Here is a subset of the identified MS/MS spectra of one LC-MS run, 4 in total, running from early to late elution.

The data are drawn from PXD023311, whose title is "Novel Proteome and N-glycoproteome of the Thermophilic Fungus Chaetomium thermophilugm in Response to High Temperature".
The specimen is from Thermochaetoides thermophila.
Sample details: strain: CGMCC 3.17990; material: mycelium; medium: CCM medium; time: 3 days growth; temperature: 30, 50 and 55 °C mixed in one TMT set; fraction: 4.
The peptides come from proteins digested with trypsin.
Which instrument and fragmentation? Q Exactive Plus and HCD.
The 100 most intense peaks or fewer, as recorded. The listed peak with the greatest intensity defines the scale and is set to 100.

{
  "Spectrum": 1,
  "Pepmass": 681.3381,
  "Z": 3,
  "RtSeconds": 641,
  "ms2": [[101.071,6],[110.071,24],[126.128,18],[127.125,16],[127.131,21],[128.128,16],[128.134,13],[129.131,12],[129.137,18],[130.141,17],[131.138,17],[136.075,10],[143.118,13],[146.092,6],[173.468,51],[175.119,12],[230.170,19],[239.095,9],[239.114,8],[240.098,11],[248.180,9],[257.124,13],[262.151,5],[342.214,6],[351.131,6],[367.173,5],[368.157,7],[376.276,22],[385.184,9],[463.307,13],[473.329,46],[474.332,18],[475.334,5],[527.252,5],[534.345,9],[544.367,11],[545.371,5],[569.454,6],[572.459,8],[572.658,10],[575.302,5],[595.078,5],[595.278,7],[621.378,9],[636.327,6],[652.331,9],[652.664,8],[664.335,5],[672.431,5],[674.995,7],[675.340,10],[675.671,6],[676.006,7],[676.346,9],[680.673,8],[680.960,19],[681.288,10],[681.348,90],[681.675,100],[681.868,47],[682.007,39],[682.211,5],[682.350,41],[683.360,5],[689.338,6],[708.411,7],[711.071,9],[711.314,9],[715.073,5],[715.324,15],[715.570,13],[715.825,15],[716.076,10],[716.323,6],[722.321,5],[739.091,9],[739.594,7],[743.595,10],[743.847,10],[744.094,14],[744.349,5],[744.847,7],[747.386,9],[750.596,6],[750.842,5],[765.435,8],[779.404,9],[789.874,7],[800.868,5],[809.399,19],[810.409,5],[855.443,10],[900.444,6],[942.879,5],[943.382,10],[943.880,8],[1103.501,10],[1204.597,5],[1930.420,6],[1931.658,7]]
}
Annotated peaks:
681.348 → parent+++
376.276 → y1
127.131 → reporter
230.170 → cleaved tag
126.128 → reporter
129.137 → reporter
131.138 → reporter
130.141 → reporter
128.128 → reporter
127.125 → reporter
128.134 → reporter
463.307 → y2
129.131 → reporter
675.340 → parent-H2O+++
747.386 → b6
621.378 → y4
534.345 → y3
765.435 → y6
708.411 → y5
676.006 → parent-H2O+++ 13C2
675.671 → parent-H2O+++ 13C
575.302 → b4
Best match: (tmt)-SSGNTAGTNGGGSGSSASK(tmt) [probable]

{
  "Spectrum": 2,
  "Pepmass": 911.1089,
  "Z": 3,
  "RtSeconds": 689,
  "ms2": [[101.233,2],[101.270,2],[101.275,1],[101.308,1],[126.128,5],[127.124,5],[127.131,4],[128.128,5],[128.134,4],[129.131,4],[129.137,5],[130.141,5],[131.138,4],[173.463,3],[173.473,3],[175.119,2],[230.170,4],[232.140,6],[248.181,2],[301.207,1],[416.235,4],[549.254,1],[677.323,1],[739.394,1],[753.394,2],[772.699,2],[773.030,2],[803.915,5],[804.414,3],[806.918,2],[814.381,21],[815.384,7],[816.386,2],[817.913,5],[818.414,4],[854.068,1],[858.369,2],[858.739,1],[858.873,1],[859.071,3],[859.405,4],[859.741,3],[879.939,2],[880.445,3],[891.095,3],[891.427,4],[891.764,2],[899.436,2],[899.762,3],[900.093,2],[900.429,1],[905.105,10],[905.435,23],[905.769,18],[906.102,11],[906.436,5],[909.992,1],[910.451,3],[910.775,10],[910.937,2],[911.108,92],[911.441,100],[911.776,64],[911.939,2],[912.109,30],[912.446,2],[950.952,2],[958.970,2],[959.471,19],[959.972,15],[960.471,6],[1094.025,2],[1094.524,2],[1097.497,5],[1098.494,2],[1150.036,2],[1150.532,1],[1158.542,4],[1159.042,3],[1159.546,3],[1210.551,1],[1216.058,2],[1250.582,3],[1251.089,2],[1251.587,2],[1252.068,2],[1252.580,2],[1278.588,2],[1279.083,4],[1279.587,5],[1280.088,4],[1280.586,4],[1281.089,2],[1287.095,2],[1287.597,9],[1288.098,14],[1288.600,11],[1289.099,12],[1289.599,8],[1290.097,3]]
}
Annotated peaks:
911.441 → parent+++ 13C
911.108 → parent+++
911.776 → parent+++ 13C2
912.109 → parent+++ 13C3
905.435 → parent-NH3+++
814.381 → y8
959.471 → b14++
905.769 → parent-NH3+++ 13C
959.972 → b14++ 13C
906.102 → parent-NH3+++ 13C2
905.105 → parent-H2O+++
815.384 → y8 13C
232.140 → y2
960.471 → b14++ 13C2
129.137 → reporter
817.913 → b11++
906.436 → parent-NH3+++ 13C3
1097.497 → y11
127.124 → reporter
126.128 → reporter
128.128 → reporter
130.141 → reporter
127.131 → reporter
131.138 → reporter
1158.542 → y20++
230.170 → cleaved tag
129.131 → reporter
128.134 → reporter
416.235 → b2
818.414 → b11++ 13C
1159.042 → y20++ 13C
1250.582 → b20++
1159.546 → y20++ 13C2
1251.089 → b20++ 13C
1098.494 → y11 13C
772.699 → y20+++
175.119 → y1
773.030 → y20+++ 13C
1094.524 → y19++ 13C
1251.587 → b20++ 13C2
950.952 → b14-NH3++
1150.036 → y20-NH3++
858.369 → y17++
1094.025 → y19++
816.386 → y8 13C2
1216.058 → y21++
301.207 → b1
858.873 → y17++ 13C
549.254 → y11++
1150.532 → y20-NH3++ 13C
677.323 → y7
Best match: (tmt)-ADENK(tmt)PAANNEPADHASASEGR and a sodium ion in place of a proton (+21.982 Da), position not fixed by the fragments [probable]

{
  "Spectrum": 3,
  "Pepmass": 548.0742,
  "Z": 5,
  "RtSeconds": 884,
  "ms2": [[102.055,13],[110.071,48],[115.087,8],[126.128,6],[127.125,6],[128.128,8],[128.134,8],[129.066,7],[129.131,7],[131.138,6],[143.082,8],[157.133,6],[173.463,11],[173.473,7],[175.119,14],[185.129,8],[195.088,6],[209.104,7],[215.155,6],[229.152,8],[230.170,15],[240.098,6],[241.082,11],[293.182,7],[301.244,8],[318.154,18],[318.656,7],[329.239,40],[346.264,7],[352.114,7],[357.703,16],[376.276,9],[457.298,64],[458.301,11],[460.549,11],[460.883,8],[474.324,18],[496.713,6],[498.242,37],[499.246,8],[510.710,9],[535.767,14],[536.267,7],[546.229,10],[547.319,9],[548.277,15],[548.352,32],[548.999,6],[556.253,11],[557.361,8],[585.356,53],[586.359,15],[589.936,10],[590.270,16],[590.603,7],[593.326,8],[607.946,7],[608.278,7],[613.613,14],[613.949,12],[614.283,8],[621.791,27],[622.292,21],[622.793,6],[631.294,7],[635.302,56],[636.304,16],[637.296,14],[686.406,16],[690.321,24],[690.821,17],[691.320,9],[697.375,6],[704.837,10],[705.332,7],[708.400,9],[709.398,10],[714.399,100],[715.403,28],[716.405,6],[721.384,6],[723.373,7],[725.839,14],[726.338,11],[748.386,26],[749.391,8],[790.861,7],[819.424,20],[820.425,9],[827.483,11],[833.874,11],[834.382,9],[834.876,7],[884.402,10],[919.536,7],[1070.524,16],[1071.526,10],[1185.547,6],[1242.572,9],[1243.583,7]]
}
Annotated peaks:
714.399 → b4
457.298 → b2
635.302 → y5
585.356 → b3
110.071 → imm(H)
329.239 → b1
498.242 → y4
715.403 → b4 13C
621.791 → y12++
748.386 → y6
690.321 → y13++
622.292 → y12++ 13C
819.424 → y7
318.154 → y5++
690.821 → y13++ 13C
636.304 → y5 13C
686.406 → a4
1070.524 → y10
590.270 → y17+++ 13C
586.359 → b3 13C
230.170 → cleaved tag
613.613 → y18+++
535.767 → y10++
637.296 → y19+++
175.119 → y1
725.839 → y14++
102.055 → imm(E)
613.949 → y18+++ 13C
833.874 → y16++
458.301 → b2 13C
460.549 → y13+++
827.483 → b5
556.253 → y16+++
726.338 → y14++ 13C
589.936 → y17+++
884.402 → y17++
1071.526 → y10 13C
691.320 → y13++ 13C2
820.425 → y7 13C
834.382 → y16++ 13C
1242.572 → y12
614.283 → y18+++ 13C2
460.883 → y13+++ 13C
749.391 → y6 13C
143.082 → int. AA
128.128 → reporter
301.244 → a1
115.087 → int. AA-CO
499.246 → y4 13C
185.129 → int. LA
128.134 → reporter
557.361 → a3
590.603 → y17+++ 13C2
1243.583 → y12 13C
536.267 → y10++ 13C
318.656 → y5++ 13C
129.131 → reporter
209.104 → int. AH
195.088 → int. HG
697.375 → b4-NH3
127.125 → reporter
126.128 → reporter
716.405 → b4 13C2
622.793 → y12++ 13C2
157.133 → int. LA-CO
1185.547 → y11
131.138 → reporter
Best match: (tmt)-VQQELAATSEAHGN(deam)GGHAIHGHER [secure]

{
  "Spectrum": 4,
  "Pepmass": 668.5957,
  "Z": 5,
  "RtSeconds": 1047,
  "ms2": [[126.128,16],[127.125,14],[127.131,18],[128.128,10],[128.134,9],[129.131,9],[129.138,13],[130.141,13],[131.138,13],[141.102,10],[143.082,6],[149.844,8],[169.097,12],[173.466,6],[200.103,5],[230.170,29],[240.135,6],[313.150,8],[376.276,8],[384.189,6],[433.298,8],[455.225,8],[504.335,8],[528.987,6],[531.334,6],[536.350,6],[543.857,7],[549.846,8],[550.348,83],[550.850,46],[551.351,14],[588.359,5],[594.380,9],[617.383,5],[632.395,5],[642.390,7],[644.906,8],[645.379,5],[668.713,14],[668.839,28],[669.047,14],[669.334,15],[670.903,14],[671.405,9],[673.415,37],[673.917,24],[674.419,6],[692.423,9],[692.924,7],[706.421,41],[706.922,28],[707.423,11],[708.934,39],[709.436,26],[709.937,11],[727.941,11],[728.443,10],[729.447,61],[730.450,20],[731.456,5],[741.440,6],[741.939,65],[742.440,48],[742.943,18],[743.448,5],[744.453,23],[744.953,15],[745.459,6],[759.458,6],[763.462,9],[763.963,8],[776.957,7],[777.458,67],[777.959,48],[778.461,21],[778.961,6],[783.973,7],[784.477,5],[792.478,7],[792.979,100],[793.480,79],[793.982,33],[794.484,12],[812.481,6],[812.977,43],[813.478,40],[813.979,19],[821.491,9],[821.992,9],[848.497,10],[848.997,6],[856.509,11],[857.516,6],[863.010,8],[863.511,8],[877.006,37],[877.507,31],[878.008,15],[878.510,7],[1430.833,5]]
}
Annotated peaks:
792.979 → y13++
550.348 → b7++
793.480 → y13++ 13C
777.458 → b13++
741.939 → b12++
729.447 → y6
777.959 → b13++ 13C
742.440 → b12++ 13C
550.850 → b7++ 13C
812.977 → b14++
706.421 → b11++
813.478 → b14++ 13C
708.934 → y11++
877.006 → b15++
673.415 → y10++
793.982 → y13++ 13C2
877.507 → b15++ 13C
230.170 → cleaved tag
706.922 → b11++ 13C
709.436 → y11++ 13C
673.917 → y10++ 13C
744.453 → y12++
778.461 → b13++ 13C2
730.450 → y6 13C
813.979 → b14++ 13C2
127.131 → reporter
742.943 → b12++ 13C2
126.128 → reporter
878.008 → b15++ 13C2
744.953 → y12++ 13C
670.903 → b10++
127.125 → reporter
551.351 → b7++ 13C2
131.138 → reporter
130.141 → reporter
129.138 → reporter
794.484 → y13++ 13C3
169.097 → int. PA
709.937 → y11++ 13C2
707.423 → b11++ 13C2
128.128 → reporter
141.102 → int. PA-CO
848.497 → y14-NH3++
128.134 → reporter
594.380 → y8++
671.405 → b10++ 13C
129.131 → reporter
644.906 → y9++
376.276 → y1
313.150 → int. PSGA
455.225 → int. PSGAAA
504.335 → y3
433.298 → y2
783.973 → y13-H2O++
878.510 → b15++ 13C3
543.857 → y7++
642.390 → b9++
531.334 → b3
778.961 → b13++ 13C3
745.459 → y12++ 13C2
848.997 → y14-NH3++ 13C
240.135 → int. PAA
384.189 → int. PSGAA
528.987 → y13+++
143.082 → int. AA
674.419 → y10++ 13C2
617.383 → a5
200.103 → int. AQ
784.477 → y13-H2O++ 13C
632.395 → y5
731.456 → y6 13C2
588.359 → b4
645.379 → b5
743.448 → b12++ 13C3
Best match: (tmt)-STIGGPK(tmt)PSGAAAAQPAAGTTK(tmt)PGAAGK(tmt) via the M+2 peak [secure]